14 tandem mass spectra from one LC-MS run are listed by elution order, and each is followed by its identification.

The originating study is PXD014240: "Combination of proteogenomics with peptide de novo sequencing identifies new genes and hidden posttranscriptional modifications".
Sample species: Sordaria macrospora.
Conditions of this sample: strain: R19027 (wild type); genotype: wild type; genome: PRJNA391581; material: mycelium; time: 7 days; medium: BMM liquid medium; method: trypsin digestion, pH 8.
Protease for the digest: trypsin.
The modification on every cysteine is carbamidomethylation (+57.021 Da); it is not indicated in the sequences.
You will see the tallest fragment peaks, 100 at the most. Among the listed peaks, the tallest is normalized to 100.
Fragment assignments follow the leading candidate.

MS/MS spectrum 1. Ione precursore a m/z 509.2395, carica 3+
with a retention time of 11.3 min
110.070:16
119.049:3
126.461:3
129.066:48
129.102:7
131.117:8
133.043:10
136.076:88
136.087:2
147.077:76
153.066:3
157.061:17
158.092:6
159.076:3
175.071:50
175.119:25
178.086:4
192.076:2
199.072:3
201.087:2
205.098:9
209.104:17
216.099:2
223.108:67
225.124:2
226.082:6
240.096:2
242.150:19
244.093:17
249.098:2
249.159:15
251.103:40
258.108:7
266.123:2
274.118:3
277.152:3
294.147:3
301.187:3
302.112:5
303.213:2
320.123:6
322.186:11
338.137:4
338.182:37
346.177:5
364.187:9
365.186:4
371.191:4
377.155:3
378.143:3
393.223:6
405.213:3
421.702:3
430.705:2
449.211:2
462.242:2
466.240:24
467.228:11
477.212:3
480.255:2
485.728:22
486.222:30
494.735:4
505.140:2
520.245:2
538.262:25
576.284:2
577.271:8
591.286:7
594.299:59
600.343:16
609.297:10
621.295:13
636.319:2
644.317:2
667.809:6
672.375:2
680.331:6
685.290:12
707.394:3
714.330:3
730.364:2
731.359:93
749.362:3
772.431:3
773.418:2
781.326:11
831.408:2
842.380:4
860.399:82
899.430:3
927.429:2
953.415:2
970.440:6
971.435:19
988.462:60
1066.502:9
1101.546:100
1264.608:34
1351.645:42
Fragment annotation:
- 175.119: y1
- 338.182: y2
- 466.240: y3
- 594.299: y4
- 731.359: y5
- 860.399: y6
- 430.705: y6(2+)
- 988.462: y7
- 494.735: y7(2+)
- 1101.546: y8
- 1264.608: y9
- 1351.645: y10
- 175.071: b2
- 158.092: y1-NH3
- 449.211: y3-NH3
- 577.271: y4-NH3
- 714.330: y5-NH3
- 421.702: y6-H2O(2+)
- 970.440: y7-H2O
- 971.435: y7-NH3
- 485.728: y7-H2O(2+)
- 486.222: y7-NH3(2+)
- 667.809: y10-NH3(2+)
- 157.061: b2-H2O
- 244.093: b3-H2O
- 520.245: b5-H2O
- 147.077: a2
- 223.108: internal-SY-CO
- 240.096: internal-QE-H2O
- 242.150: internal-LQ
- 249.159: internal-YL-CO
- 251.103: internal-SY
- 258.108: internal-QE
- 266.123: internal-HQ
- 277.152: internal-YL
- 320.123: internal-SSY-H2O
- 338.137: internal-SSY
- 346.177: internal-SYL-H2O
- 364.187: internal-SYL
- 371.191: internal-LQE
- 405.213: internal-YLQ
- 110.070: imm. H
- 136.076: imm. Y
Suggested sequence: SSSYLQEHQQYR (0.99)
Cleavages seen: 10 of 11; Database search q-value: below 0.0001
Probably co-isolated: AHIASEACM[Oxidation]AEYR, 3+, precursor 508.89. Ions: b2 209.104, b3 322.186, b4 393.223, y3 467.228, b5 480.255, y4 538.262, b6 609.297

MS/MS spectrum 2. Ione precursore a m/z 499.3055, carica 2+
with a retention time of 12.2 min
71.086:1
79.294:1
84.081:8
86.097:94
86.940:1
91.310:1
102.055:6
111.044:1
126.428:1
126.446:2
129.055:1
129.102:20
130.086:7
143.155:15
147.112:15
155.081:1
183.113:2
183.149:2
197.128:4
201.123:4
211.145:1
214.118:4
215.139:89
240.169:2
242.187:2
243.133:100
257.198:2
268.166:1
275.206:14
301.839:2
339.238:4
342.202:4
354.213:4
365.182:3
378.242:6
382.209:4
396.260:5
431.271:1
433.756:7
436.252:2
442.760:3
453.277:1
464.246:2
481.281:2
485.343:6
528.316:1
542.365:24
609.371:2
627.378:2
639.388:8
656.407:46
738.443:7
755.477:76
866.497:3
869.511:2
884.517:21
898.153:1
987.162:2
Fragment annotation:
- 147.112: y1
- 275.206: y2
- 485.343: y4
- 542.365: y5
- 656.407: y6
- 755.477: y7
- 378.242: y7(2+)
- 884.517: y8
- 442.760: y8(2+)
- 243.133: b2
- 342.202: b3
- 129.102: y1-H2O
- 130.086: y1-NH3
- 257.198: y2-H2O
- 738.443: y7-NH3
- 433.756: y8-H2O(2+)
- 215.139: a2
- 155.081: internal-GP
- 183.149: internal-PI-CO
- 211.145: internal-PI
- 214.118: internal-VN
- 242.187: internal-IK
- 268.166: internal-GPI
- 339.238: internal-PIK
- 382.209: internal-NGPI
- 396.260: internal-GPIK
- 84.081: imm. K-NH3
- 86.097: imm. L/I
- 102.055: imm. E
Suggested sequence: LEVNGPIKK (0.99)
Cleavages seen: 7 of 8; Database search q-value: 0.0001

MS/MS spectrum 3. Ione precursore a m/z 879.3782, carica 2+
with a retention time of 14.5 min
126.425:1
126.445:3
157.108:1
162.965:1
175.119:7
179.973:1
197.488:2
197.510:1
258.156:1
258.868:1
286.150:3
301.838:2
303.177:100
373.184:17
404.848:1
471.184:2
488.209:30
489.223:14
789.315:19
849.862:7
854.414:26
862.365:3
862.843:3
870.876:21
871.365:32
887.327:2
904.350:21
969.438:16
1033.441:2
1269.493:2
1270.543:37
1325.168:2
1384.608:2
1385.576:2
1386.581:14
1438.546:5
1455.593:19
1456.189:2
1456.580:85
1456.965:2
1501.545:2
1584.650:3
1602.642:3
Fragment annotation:
- 175.119: y1
- 303.177: y2
- 854.414: y7
- 969.438: y8
- 1270.543: y10
- 1385.576: y11
- 258.156: b2
- 373.184: b3
- 488.209: b4
- 789.315: b6
- 904.350: b7
- 1455.593: b12
- 157.108: y1-H2O
- 286.150: y2-NH3
- 471.184: b4-NH3
- 887.327: b7-NH3
- 1438.546: b12-NH3
Suggested sequence: RTDDWDDVHEADQR (0.99)
Cleavages seen: 7 of 13; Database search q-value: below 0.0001

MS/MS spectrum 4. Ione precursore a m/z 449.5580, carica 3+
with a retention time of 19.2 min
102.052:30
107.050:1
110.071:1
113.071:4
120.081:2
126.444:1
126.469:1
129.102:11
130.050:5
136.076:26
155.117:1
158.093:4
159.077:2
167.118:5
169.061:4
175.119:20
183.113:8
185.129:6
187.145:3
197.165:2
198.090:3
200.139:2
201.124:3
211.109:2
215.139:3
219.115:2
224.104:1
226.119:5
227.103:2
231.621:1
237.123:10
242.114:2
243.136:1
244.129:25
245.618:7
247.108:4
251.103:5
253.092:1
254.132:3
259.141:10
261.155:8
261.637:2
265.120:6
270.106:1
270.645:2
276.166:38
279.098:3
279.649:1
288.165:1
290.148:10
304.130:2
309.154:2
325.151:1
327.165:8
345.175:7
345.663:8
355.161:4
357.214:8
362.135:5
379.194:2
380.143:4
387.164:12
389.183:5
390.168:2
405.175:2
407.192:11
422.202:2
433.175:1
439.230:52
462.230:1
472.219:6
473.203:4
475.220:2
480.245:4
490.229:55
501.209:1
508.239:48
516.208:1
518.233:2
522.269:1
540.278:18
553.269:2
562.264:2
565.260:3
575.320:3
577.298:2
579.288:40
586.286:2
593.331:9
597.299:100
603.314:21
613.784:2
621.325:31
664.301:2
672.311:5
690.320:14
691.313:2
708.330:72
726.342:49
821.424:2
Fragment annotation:
- 175.119: y1
- 276.166: y2
- 439.230: y3
- 540.278: y4
- 270.645: y4(2+)
- 597.299: y5
- 726.342: y6
- 244.129: b2
- 407.192: b3
- 508.239: b4
- 621.325: b5
- 158.093: y1-NH3
- 259.141: y2-NH3
- 422.202: y3-NH3
- 522.269: y4-H2O
- 261.637: y4-H2O(2+)
- 579.288: y5-H2O
- 290.148: y5-H2O(2+)
- 708.330: y6-H2O
- 355.161: y6-NH3(2+)
- 462.230: y8-NH3(2+)
- 226.119: b2-H2O
- 227.103: b2-NH3
- 389.183: b3-H2O
- 390.168: b3-NH3
- 490.229: b4-H2O
- 245.618: b4-H2O(2+)
- 603.314: b5-H2O
- 379.194: a3
- 480.245: a4
- 593.331: a5
- 159.077: internal-GT
- 187.145: internal-TI-CO
- 215.139: internal-TI
- 237.123: internal-YT-CO
- 243.136: internal-IE
- 247.108: internal-YT-H2O
- 251.103: internal-DY-CO
- 265.120: internal-YT
- 279.098: internal-DY
- 362.135: internal-DYT-H2O
- 380.143: internal-DYT
- 136.076: imm. Y
Suggested sequence: KDYTIEGTYTR (0.99)
Cleavages seen: 9 of 10; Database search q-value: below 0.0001

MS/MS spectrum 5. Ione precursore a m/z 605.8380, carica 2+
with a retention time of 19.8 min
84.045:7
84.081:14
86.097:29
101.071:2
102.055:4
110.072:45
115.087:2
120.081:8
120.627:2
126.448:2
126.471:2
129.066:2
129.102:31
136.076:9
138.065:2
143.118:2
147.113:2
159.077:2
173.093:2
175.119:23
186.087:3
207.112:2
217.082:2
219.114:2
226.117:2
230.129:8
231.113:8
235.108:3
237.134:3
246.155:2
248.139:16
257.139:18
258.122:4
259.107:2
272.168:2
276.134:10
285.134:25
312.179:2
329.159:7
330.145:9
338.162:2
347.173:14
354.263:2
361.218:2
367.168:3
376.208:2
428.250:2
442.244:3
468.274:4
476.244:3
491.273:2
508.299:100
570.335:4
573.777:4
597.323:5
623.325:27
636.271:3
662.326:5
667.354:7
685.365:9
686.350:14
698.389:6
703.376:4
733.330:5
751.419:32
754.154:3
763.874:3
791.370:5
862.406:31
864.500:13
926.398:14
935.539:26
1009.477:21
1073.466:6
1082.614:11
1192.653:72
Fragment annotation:
- 175.119: y1
- 312.179: y2
- 508.299: y4
- 623.325: y5
- 751.419: y6
- 864.500: y7
- 935.539: y8
- 468.274: y8(2+)
- 1082.614: y9
- 276.134: b2
- 347.173: b3
- 703.376: b6
- 491.273: y4-NH3
- 258.122: b2-H2O
- 259.107: b2-NH3
- 329.159: b3-H2O
- 330.145: b3-NH3
- 442.244: b4-H2O
- 570.335: b5-H2O
- 685.365: b6-H2O
- 686.350: b6-NH3
- 101.071: a1
- 248.139: a2
- 597.323: precursor-NH3(2+)
- 219.114: internal-FA
- 237.134: internal-VH
- 428.250: internal-ALKD
- 84.045: imm. Q-NH3
- 84.081: imm. K-NH3
- 86.097: imm. L/I
- 110.072: imm. H
- 120.081: imm. F
Suggested sequence: QFALKDPVHR (0.99)
Cleavages seen: 8 of 9; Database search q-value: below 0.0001

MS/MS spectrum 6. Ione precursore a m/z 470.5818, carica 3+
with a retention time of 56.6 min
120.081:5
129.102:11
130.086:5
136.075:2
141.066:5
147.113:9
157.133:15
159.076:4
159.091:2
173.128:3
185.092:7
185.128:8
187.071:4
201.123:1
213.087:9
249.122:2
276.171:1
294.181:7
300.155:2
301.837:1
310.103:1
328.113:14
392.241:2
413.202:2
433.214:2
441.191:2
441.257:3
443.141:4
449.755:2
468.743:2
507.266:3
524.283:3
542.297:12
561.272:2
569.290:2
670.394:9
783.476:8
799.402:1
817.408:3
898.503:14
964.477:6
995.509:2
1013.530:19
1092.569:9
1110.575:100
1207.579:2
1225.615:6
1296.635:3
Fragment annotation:
- 147.113: y1
- 294.181: y2
- 542.297: y4
- 670.394: y5
- 783.476: y6
- 392.241: y6(2+)
- 898.503: y7
- 449.755: y7(2+)
- 1013.530: y8
- 507.266: y8(2+)
- 1110.575: y9
- 1225.615: y10
- 1296.635: y11
- 185.128: b2
- 300.155: b3
- 129.102: y1-H2O
- 130.086: y1-NH3
- 276.171: y2-H2O
- 524.283: y4-H2O
- 995.509: y8-H2O
- 1092.569: y9-H2O
- 157.133: a2
- 159.076: internal-AD-CO
- 185.092: internal-DP-CO
- 187.071: internal-AD
- 213.087: internal-DP
- 249.122: internal-TF
- 328.113: internal-DPD
- 443.141: internal-DPDD
- 569.290: internal-PDDLK
- 120.081: imm. F
Suggested sequence: IADPDDLKTFFK (0.99)
Cleavages seen: 10 of 11; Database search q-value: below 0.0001

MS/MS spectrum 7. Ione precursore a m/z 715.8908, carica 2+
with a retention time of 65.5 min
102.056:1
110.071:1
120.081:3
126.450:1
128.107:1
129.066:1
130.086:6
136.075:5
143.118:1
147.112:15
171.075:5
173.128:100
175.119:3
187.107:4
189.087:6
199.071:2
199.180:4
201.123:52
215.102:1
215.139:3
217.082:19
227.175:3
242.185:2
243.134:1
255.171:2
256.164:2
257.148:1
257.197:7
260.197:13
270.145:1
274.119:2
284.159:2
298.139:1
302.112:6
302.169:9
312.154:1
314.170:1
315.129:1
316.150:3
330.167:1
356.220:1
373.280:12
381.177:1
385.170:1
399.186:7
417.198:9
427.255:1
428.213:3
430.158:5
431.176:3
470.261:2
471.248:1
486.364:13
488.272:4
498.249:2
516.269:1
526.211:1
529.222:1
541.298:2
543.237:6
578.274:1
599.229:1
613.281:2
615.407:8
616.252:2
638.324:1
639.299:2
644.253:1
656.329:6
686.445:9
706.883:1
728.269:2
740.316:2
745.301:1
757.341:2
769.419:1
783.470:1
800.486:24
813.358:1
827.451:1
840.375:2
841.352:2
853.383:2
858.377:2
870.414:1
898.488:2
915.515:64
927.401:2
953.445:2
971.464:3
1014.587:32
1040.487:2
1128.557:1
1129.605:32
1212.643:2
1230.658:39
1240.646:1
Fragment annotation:
- 147.112: y1
- 260.197: y2
- 373.280: y3
- 486.364: y4
- 615.407: y5
- 686.445: y6
- 800.486: y7
- 915.515: y8
- 1014.587: y9
- 1129.605: y10
- 1230.658: y11
- 201.123: b2
- 302.169: b3
- 417.198: b4
- 516.269: b5
- 130.086: y1-NH3
- 242.185: y2-H2O
- 898.488: y8-NH3
- 1212.643: y11-H2O
- 284.159: b3-H2O
- 399.186: b4-H2O
- 498.249: b5-H2O
- 613.281: b6-H2O
- 927.401: b9-H2O
- 1040.487: b10-H2O
- 173.128: a2
- 488.272: a5
- 706.883: precursor-H2O(2+)
- 187.107: internal-DV-CO
- 189.087: internal-TD-CO
- 199.071: internal-TD-H2O
- 199.180: internal-LL-CO
- 215.102: internal-DV
- 215.139: internal-LT
- 217.082: internal-TD
- 227.175: internal-LL
- 243.134: internal-EL
- 298.139: internal-TDV-H2O
- 312.154: internal-LTD-H2O
- 314.170: internal-AEL
- 315.129: internal-NAE
- 316.150: internal-TDV
- 330.167: internal-LTD
- 356.220: internal-ELL
- 427.255: internal-AELL
- 428.213: internal-NAEL
- 430.158: internal-DNAE
- 431.176: internal-TDVD
- 102.056: imm. E
Suggested sequence: SLTDVDNAELLLK (0.99)
Cleavages seen: 11 of 12; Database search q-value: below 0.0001

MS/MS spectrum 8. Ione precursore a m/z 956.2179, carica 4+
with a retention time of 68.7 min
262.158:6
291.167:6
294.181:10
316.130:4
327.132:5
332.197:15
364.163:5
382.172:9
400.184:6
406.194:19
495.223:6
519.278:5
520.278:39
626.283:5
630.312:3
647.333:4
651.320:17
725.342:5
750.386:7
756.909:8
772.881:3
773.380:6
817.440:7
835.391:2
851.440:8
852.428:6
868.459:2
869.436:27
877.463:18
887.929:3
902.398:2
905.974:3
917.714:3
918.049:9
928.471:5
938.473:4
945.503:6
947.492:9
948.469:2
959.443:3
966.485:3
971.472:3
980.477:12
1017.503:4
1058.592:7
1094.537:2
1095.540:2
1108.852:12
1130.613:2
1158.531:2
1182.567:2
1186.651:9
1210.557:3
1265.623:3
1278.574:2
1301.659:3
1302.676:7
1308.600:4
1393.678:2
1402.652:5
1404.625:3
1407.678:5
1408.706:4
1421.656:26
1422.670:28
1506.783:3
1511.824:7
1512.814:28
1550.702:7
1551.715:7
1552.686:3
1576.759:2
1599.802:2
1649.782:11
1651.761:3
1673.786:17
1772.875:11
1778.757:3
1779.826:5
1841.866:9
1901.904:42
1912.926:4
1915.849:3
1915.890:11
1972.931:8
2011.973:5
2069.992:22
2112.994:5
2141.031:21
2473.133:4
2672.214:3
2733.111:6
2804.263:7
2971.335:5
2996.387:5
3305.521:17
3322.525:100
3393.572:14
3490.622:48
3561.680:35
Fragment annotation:
- 294.181: y2
- 520.278: y4
- 651.320: y5
- 750.386: y6
- 851.440: y7
- 980.477: y8
- 1210.557: y10
- 1421.656: y12
- 1550.702: y13
- 1649.782: y14
- 1915.890: y16
- 2996.387: y26
- 3322.525: y30
- 3393.572: y31
- 3490.622: y32
- 3561.680: y33
- 332.197: b3
- 1651.761: b31(2+)
- 406.194: y3-NH3
- 1404.625: y12-NH3
- 2473.133: y21-NH3
- 3305.521: y30-NH3
- 966.485: b11-H2O
- 327.132: internal-PGGD
- 495.223: internal-HEVE
- 1422.670: y12 13C
- 1551.715: y13 13C
Suggested sequence: FIAPAPGGDGTGYKQYLAVHEVEPNTEETVMPEFK (0.90)
Cleavages seen: 16 of 34; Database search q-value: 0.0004

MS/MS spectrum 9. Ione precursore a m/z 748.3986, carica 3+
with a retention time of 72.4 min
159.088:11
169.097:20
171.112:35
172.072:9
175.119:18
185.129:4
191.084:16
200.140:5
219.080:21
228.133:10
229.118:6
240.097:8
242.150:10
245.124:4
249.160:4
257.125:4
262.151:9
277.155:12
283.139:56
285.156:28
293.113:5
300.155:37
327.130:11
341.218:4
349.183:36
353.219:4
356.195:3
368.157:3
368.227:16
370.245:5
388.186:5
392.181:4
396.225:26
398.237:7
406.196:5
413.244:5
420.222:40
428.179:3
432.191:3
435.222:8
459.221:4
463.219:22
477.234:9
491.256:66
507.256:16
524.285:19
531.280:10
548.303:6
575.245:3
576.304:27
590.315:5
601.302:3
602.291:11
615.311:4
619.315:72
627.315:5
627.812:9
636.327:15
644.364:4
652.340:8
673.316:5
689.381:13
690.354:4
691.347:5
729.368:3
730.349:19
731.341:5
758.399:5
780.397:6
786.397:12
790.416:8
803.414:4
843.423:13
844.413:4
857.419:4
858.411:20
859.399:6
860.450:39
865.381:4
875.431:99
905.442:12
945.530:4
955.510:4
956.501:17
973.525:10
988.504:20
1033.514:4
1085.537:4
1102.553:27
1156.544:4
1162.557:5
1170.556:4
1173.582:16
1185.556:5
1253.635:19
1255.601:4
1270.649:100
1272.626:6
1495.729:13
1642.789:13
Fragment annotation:
- 175.119: y1
- 262.151: y2
- 349.183: y3
- 420.222: y4
- 491.256: y5
- 619.315: y6
- 875.431: y8
- 988.504: y9
- 1102.553: y10
- 1173.582: y11
- 1270.649: y12
- 171.112: b2
- 300.155: b3
- 463.219: b4
- 576.304: b5
- 689.381: b6
- 860.450: b8
- 973.525: b9
- 245.124: y2-NH3
- 601.302: y6-H2O
- 602.291: y6-NH3
- 729.368: y7-H2O
- 730.349: y7-NH3
- 857.419: y8-H2O
- 858.411: y8-NH3
- 1085.537: y10-NH3
- 1253.635: y12-NH3
- 627.315: y12-NH3(2+)
- 786.397: b7-NH3
- 843.423: b8-NH3
- 956.501: b9-NH3
- 435.222: a4
- 548.303: a5
- 169.097: internal-PA
- 172.072: internal-NG
- 200.140: internal-LN-CO
- 228.133: internal-LN
- 229.118: internal-VE
- 242.150: internal-LQ
- 249.160: internal-YL-CO
- 257.125: internal-QQ
- 277.155: internal-YL
- 283.139: internal-PAN
- 285.156: internal-LNG
- 293.113: internal-EY
- 341.218: internal-LLN
- 356.195: internal-NLQ
- 388.186: internal-EYL-H2O
- 392.181: internal-VEY
- 396.225: internal-IPAN
- 398.237: internal-LLNG
- 406.196: internal-EYL
- 524.285: internal-PANLQ
- 652.340: internal-PANLQQ
Suggested sequence: AVEYLLNGIPANLQQQAASSR (0.99)
Cleavages seen: 17 of 20; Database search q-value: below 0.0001

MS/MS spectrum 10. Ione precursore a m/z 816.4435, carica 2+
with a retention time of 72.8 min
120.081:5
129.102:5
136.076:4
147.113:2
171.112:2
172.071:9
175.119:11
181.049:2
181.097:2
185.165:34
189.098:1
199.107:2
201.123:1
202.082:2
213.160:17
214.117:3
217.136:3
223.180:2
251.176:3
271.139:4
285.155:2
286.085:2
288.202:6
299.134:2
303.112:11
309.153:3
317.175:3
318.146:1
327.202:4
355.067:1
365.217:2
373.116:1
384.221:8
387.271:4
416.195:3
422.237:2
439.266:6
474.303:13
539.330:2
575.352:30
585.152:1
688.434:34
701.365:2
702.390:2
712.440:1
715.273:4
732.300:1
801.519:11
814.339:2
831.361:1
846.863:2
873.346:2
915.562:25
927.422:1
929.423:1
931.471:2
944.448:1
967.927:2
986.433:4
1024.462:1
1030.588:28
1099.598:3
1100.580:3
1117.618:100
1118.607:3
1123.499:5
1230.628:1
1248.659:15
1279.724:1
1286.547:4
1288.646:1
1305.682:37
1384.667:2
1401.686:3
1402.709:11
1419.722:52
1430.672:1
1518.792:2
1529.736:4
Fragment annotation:
- 175.119: y1
- 288.202: y2
- 387.271: y3
- 474.303: y4
- 575.352: y5
- 688.434: y6
- 801.519: y7
- 915.562: y8
- 1030.588: y9
- 1117.618: y10
- 1248.659: y11
- 1305.682: y12
- 1419.722: y13
- 1518.792: y14
- 213.160: b2
- 327.202: b3
- 384.221: b4
- 831.361: b8
- 944.448: b9
- 1288.646: y12-NH3
- 1402.709: y13-NH3
- 701.365: y13-H2O(2+)
- 814.339: b8-NH3
- 927.422: b9-NH3
- 185.165: a2
- 172.071: internal-NG
- 214.117: internal-VN
- 271.139: internal-VNG
- 303.112: internal-NGM
Suggested sequence: IVNGMSDNLLTSVIR (0.99)
Cleavages seen: 14 of 14; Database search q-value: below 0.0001

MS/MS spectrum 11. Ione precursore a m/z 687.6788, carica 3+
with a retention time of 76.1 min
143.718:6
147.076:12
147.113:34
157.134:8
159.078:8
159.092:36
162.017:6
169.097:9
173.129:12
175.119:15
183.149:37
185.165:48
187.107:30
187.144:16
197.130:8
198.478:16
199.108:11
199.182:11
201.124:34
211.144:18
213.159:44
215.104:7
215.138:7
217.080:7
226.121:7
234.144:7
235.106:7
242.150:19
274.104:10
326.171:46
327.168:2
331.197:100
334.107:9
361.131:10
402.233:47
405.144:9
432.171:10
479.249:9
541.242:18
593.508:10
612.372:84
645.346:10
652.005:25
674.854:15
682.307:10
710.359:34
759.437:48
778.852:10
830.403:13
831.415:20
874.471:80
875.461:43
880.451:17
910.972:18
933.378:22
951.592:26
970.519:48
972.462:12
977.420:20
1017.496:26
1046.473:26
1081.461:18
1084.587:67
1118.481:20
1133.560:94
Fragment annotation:
- 147.113: y1
- 234.144: y2
- 331.197: y3
- 402.233: y4
- 612.372: y6
- 759.437: y7
- 874.471: y8
- 213.159: b2
- 977.420: b10
- 970.519: y9-NH3
- 185.165: a2
- 169.097: internal-AP
- 183.149: internal-PI-CO
- 187.107: internal-VS
- 211.144: internal-PI
- 274.104: internal-SAD
- 326.171: internal-DPI
- 334.107: internal-SMD
- 405.144: internal-DASM
Suggested sequence: IVSSADASMDPIDFPIAPSK (0.90)
Cleavages seen: 9 of 19; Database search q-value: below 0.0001

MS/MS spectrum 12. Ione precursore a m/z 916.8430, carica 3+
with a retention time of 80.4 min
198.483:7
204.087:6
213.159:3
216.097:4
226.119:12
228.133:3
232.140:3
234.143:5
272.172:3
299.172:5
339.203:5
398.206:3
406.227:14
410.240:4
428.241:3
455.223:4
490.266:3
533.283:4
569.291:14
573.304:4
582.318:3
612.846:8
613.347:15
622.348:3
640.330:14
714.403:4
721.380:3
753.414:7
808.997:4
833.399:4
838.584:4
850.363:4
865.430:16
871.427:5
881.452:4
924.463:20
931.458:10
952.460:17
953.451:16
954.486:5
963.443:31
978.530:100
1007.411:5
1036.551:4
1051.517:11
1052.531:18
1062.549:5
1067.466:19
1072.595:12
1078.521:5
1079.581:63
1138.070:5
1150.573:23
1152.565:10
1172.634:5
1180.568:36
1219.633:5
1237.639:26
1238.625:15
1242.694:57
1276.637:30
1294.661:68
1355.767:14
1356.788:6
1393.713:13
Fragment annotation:
- 234.143: y2
- 406.227: y4
- 569.291: y5
- 640.330: y6
- 753.414: y7
- 978.530: y9
- 1079.581: y10
- 1237.639: y12
- 1294.661: y13
- 1393.713: y14
- 714.403: b7
- 1072.595: b11
- 1242.694: b13
- 1355.767: b14
- 1062.549: y10-NH3
- 1219.633: y12-H2O
- 1276.637: y13-H2O
- 612.846: b13-H2O(2+)
- 613.347: b13-NH3(2+)
- 213.159: internal-LV
- 216.097: internal-NT
- 226.119: internal-PQ
- 228.133: internal-IN
- 339.203: internal-PQL
- 410.240: internal-PQLA
- 573.304: internal-PQLAY
Suggested sequence: TKGSIINTASVVALVGSATPQLAYTASK (0.90)
Cleavages seen: 13 of 27; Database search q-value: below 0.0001

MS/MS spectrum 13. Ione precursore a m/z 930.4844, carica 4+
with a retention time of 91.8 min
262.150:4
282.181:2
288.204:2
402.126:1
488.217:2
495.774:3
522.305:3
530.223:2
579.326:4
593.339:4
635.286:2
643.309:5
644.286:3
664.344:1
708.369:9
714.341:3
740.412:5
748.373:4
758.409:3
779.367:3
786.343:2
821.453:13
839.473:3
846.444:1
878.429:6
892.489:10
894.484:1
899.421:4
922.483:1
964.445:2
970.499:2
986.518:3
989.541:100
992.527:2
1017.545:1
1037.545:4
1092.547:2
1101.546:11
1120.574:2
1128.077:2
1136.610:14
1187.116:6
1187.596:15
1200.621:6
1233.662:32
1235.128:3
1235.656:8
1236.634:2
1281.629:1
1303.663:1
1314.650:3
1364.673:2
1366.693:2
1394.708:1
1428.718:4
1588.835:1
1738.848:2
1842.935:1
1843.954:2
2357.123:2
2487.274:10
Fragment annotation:
- 288.204: y2
- 579.326: y4
- 708.369: y5
- 821.453: y6
- 892.489: y7
- 989.541: y8
- 1136.610: y9
- 1233.662: y10
- 488.217: b4
- 635.286: b5
- 748.373: b6
- 964.445: b8
- 1092.547: b9
- 1843.954: b17
- 922.483: b17(2+)
- 1200.621: y22-NH3(2+)
- 1235.128: b23-NH3(2+)
- 282.181: internal-PIA
- 402.126: internal-NDGD
Suggested sequence: LMDQFLSEKPIATINAAKNDGDIPFPAIEQYLR (0.99)
Cleavages seen: 14 of 32; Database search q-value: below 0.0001

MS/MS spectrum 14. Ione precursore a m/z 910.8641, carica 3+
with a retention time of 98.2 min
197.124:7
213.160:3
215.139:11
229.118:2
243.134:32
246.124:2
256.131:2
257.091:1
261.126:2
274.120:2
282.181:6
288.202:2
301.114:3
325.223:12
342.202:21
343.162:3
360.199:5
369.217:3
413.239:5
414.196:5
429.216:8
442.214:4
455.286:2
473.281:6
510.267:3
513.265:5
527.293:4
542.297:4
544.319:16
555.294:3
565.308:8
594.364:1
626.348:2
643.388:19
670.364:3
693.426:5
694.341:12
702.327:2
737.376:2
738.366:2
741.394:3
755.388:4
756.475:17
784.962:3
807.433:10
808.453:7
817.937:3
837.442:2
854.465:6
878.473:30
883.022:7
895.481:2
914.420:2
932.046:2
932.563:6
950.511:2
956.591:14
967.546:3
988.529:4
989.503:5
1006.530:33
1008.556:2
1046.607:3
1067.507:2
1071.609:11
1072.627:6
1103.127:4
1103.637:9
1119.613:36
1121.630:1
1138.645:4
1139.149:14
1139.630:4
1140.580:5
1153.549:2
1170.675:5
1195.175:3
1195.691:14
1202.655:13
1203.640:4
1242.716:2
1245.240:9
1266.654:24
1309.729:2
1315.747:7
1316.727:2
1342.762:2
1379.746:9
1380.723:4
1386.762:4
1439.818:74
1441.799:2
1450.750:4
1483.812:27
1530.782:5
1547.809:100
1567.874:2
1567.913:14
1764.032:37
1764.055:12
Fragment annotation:
- 360.199: y3
- 473.281: y4
- 544.319: y5
- 643.388: y6
- 756.475: y7
- 956.591: y9
- 1071.609: y10
- 1170.675: y11
- 1342.762: y13
- 1439.818: y14
- 1567.913: y15
- 1764.032: y17
- 932.046: y18(2+)
- 1103.127: y21(2+)
- 1138.645: y22(2+)
- 1195.175: y23(2+)
- 243.134: b2
- 342.202: b3
- 455.286: b4
- 755.388: b7
- 967.546: b9
- 527.293: y5-NH3
- 737.376: b7-H2O
- 738.366: b7-NH3
- 950.511: b9-NH3
- 215.139: a2
- 301.114: internal-AND
- 325.223: internal-PVK
- 343.162: internal-NDL
- 413.239: internal-EVIA
- 414.196: internal-IAND
- 1103.637: y21(2+) 13C
Suggested sequence: IEVIANDLVPVKPTAVDSLLVAIGQR (0.99)
Cleavages seen: 18 of 25; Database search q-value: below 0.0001